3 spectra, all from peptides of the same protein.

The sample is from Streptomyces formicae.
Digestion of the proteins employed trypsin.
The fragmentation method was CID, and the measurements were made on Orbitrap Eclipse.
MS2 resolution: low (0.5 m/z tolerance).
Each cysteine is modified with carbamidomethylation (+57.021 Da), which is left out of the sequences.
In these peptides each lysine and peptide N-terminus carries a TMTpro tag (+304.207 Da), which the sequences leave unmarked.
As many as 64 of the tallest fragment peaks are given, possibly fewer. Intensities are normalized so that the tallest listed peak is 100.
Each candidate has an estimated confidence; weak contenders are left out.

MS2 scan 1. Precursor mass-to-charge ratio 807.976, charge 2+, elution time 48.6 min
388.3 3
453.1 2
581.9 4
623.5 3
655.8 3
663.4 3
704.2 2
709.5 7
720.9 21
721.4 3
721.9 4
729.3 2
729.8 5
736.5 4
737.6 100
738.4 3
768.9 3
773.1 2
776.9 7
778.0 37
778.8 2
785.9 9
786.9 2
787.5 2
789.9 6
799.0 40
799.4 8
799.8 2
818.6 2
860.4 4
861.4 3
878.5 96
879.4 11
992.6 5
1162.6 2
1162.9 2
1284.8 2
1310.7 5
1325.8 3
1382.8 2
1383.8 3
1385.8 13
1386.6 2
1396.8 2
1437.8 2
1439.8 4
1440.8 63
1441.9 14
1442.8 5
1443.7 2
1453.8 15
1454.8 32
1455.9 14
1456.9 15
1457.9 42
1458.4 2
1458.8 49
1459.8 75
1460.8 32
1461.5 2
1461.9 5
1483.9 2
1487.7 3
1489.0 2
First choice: KPGTGIYDR - 0.95
Peak identities:
453.1 y(3)
623.5 y(5)
709.5 a(1)
720.9 b(8)(2+)
737.6 b(1)
738.4 b(1) isotope
799.0 prec-H2O(2+)
860.4 y(8)-H2O
878.5 y(8)
879.4 y(8) isotope
992.6 b(4)
1162.6 b(6)
1325.8 b(7)
1440.8 b(8)
1441.9 b(8) isotope

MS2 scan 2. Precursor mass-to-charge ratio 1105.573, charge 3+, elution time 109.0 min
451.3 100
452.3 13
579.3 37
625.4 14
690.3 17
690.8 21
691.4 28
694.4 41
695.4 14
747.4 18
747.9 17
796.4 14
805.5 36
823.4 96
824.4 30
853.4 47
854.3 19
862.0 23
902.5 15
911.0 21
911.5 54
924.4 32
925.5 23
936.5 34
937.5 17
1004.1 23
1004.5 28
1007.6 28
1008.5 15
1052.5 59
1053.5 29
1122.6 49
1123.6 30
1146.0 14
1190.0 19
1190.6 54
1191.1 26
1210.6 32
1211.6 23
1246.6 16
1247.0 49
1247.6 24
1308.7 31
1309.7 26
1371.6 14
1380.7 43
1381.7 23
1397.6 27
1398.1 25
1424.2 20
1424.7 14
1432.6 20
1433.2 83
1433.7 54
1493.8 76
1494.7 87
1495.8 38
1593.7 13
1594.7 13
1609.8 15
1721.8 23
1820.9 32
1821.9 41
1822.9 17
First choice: GEQAYAQGTGLIDIVDAWDAIEDGAK - 0.99
Peak identities:
451.3 y(1)
452.3 y(1) isotope
579.3 y(3)
690.3 b(4)
690.8 b(11)(2+) or y(10)(2+)
694.4 y(4)
695.4 y(4) isotope
747.9 y(11)(2+) or b(12)(2+)
823.4 y(5)
824.4 y(5) isotope
853.4 b(5)
854.3 b(5) isotope
911.0 b(15)(2+)
924.4 b(6)
925.5 b(6) isotope
936.5 y(6)
937.5 y(6) isotope
1004.1 b(17)(2+)
1007.6 y(7)
1008.5 y(7) isotope
1052.5 b(7)
1053.5 b(7) isotope
1122.6 y(8)
1123.6 y(8) isotope
1190.0 b(20)(2+)
1210.6 b(9)
1211.6 b(9) isotope
1247.0 b(21)(2+)
1308.7 y(9)
1309.7 y(9) isotope
1380.7 b(11)
1381.7 b(11) isotope
1397.6 b(24)(2+)
1433.2 b(25)(2+)
1493.8 b(12)
1494.7 y(11)
1495.8 y(11) isotope
1593.7 y(12)
1594.7 y(12) isotope
1721.8 b(14)
1820.9 b(15)
1821.9 y(14)
1822.9 y(14) isotope

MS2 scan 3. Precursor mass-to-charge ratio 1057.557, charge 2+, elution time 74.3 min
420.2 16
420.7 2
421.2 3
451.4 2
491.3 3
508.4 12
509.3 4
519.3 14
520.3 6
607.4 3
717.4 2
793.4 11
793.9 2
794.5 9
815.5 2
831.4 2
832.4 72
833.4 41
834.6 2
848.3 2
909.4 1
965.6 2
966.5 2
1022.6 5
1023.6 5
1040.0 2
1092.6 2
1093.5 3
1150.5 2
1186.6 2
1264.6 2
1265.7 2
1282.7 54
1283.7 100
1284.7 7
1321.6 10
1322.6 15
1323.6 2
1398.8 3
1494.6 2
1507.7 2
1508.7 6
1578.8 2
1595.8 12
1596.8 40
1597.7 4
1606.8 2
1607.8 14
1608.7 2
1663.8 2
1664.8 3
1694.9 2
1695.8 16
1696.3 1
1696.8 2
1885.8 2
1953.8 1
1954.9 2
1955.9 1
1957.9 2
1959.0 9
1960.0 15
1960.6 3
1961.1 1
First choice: DVPTDPYGGDWVGK - 0.99
Peak identities:
420.2 b(1)
451.4 y(1)
508.4 y(2)
509.3 y(2) isotope
519.3 b(2)
520.3 b(2) isotope
607.4 y(3)
717.4 b(4)
793.4 y(4)
832.4 b(5)
833.4 b(5) isotope
965.6 y(6)
1022.6 y(7)
1092.6 b(7)
1264.6 y(9)-H2O
1265.7 y(9)-NH3
1282.7 y(9)
1321.6 b(10)
1507.7 b(11)
1595.8 y(12)
1606.8 b(12)
1663.8 b(13)
1694.9 y(13)

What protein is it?
Outer membrane stress sensor protease DegS (KY5_2774, A0A291Q840).

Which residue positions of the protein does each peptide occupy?
DVPTDPYGGDWVGK (355-368), GEQAYAQGTGLIDIVDAWDAIEDGAK (620-645), KPGTGIYDR (665-673).

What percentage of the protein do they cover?
Covered residues: 49/1094 (4%).